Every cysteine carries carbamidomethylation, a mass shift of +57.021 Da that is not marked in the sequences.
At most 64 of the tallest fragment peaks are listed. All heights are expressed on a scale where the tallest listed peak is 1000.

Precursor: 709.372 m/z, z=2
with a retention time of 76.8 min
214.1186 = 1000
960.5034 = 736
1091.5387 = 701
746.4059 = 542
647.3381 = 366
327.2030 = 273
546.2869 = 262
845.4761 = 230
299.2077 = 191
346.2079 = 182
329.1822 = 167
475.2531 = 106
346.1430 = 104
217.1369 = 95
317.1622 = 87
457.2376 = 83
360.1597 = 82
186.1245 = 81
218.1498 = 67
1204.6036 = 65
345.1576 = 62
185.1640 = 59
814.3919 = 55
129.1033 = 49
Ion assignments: y_2 +AK at 218.1498, y_3 +Q at 346.2079, y_4 +E at 475.2531, y_5 +A at 546.2869, y_6 +T at 647.3381, y_7 +V at 746.4059, y_8 +V at 845.4761, y_9 +D at 960.5034, y_10 +M at 1091.5387, b_3 +GGV at 214.1186, b_4 +I at 327.2030, y_1-H2O at 129.1033, y_3-NH3 at 329.1822, y_4-H2O at 457.2376, a_3 at 186.1245, a_4 at 299.2077, internal MDV at 346.1430, internal IMD at 360.1597
ID: GGVIMDVVTAEQAK
Estimated confidence: high
Explained intensity: 93% | Bonds covered: 10 of 13 | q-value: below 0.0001 | Observed mass: 1416.729 Da | Stretches of unproven order: G1-V3, A13-K14

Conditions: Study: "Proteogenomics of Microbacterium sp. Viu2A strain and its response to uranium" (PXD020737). The sample analysed here came from Microbacterium sp. Conditions of this sample: strain: Viu2A. The sample was digested using trypsin. Mass spectrometer used: Q Exactive HF.